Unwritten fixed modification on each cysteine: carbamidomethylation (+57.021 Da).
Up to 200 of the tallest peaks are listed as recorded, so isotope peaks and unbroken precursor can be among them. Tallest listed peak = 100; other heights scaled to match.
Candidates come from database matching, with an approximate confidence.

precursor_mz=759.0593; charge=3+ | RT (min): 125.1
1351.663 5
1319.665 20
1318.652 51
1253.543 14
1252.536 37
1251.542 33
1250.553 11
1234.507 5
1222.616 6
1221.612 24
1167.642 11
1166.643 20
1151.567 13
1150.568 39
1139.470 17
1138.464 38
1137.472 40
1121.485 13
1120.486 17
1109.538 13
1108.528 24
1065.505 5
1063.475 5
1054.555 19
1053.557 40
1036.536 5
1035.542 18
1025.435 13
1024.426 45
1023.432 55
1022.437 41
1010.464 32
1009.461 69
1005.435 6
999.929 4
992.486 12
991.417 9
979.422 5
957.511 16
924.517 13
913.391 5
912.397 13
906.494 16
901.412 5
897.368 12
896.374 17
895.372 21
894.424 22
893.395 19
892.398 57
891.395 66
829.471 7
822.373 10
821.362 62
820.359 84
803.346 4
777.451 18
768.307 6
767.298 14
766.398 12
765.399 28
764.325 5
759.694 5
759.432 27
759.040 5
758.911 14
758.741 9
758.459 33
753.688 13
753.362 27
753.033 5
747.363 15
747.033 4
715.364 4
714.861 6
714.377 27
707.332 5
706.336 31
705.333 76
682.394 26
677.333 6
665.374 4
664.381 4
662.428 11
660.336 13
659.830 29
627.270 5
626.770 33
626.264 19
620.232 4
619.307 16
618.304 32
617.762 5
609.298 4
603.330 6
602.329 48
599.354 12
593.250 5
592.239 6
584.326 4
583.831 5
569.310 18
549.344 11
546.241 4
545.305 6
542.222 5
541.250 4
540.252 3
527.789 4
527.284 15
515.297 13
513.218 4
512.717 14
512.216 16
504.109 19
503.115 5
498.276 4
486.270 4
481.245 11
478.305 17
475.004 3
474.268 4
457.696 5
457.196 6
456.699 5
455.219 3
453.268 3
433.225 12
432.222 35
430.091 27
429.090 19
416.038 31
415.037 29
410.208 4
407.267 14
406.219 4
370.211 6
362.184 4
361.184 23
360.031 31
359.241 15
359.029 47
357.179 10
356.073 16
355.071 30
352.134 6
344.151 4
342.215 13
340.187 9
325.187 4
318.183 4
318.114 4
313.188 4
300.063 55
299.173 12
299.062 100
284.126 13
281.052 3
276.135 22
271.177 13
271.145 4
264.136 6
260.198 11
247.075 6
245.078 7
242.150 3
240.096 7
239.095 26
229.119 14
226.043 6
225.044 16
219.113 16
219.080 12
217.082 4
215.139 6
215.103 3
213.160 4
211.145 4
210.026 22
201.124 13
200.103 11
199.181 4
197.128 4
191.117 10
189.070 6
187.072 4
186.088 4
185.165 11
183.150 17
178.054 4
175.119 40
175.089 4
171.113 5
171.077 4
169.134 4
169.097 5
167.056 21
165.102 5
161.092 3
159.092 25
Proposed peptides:
1. AGGLAQALFQPADEEDLAAFLK (confidence 99%)
Mods: none | Molecular formula: C103H159N25O33 | Theoretical neutral mass: 2274.1532 Da | Precursor error: +1.3 ppm | Backbone bonds with an ion: 18 of 21 | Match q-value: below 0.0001 | Precursor neutral mass: 2274.156 Da
Peak assignments: 260.20 [y2], 407.27 [y3], 478.31 [y4], 549.34 [y5], 662.43 [y6], 777.45 [y7], 906.49 [y8], 1035.54 [y9], 1150.57 [y10], 1221.61 [y11], 1318.65 [y12], 659.83 [y12²⁺], 186.09 [b3], 299.17 [b4], 370.21 [b5], 498.28 [b6], 569.31 [b7], 682.39 [b8], 829.47 [b9], 957.51 [b10], 714.86 [y13-H2O²⁺], 481.25 [b6-NH3], 664.38 [b8-H2O], 665.37 [b8-NH3], 1351.66 [b14-H2O], 271.18 [a4], 342.22 [a5], 660.34 [y12²⁺+i], 715.36 [y13-H2O²⁺+i], 1036.54 [y9+i], 1151.57 [y10+i], 1222.62 [y11+i], 1319.67 [y12+i]
Another precursor seems to contribute: MGYMHFGAQLDMADSWAGER [z=3] - 175.12 [y1], 189.07 [b2], 352.13 [b3], 361.18 [y3], 432.22 [y4], 618.30 [y5], 620.23 [b5], 705.33 [y6], 820.36 [y7], 891.40 [y8], 1022.44 [y9], 1137.47 [y10], 1250.55 [y11], 1251.54 [b11]

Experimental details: Protease for the digest: trypsin. MS/MS acquired on Q Exactive.